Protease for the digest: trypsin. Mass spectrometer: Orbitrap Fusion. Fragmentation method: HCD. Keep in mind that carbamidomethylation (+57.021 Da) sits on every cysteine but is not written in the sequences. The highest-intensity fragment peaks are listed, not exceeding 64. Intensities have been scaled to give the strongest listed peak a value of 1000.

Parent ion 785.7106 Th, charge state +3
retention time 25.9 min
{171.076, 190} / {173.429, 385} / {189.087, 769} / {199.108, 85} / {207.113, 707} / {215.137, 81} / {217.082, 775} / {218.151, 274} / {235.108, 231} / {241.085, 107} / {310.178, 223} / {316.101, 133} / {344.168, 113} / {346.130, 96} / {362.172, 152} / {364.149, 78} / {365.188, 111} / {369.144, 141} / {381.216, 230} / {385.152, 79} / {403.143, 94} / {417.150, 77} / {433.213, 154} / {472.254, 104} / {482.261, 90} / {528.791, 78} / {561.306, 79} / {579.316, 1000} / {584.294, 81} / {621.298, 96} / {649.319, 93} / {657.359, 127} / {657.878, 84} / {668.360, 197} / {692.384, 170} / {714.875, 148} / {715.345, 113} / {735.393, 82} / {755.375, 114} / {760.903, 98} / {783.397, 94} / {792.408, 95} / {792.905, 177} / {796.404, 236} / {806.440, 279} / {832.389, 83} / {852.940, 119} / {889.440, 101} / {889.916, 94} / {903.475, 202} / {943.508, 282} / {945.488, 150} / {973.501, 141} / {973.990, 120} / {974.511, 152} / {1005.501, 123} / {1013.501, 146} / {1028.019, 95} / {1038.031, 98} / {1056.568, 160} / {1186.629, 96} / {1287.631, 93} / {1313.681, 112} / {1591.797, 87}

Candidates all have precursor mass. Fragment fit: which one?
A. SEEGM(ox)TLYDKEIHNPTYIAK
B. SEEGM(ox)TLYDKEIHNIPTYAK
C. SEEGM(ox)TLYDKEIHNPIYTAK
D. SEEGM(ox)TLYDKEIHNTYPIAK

SEEGM(ox)TLYDKEIHNIPTYAK, labeled B. b and y ions matched: 16 for A, 19 for B, 17 for C and 16 for D.

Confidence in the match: almost certain
Explained peaks:
- a2, 189.087
- int(PT), 199.108
- int(YA-CO), 207.113
- int(TL), 215.137
- b2, 217.082
- y2, 218.151
- int(YA), 235.108
- b3, 346.130
- int(M(ox)TL), 362.172
- y3, 381.216
- b4, 403.143
- y8(2+), 472.254
- y4, 482.261
- y9(2+), 528.791
- y5-H2O, 561.306
- y5, 579.316
- y11(2+), 657.359
- y12(2+), 714.875
- y13(2+), 796.404
- y7, 806.440
- y14(2+), 852.940
- y15(2+), 903.475
- y8, 943.508
- y17-CH4SO(2+), 973.501
- y17(2+), 1005.501
- y9, 1056.568
- y13, 1591.797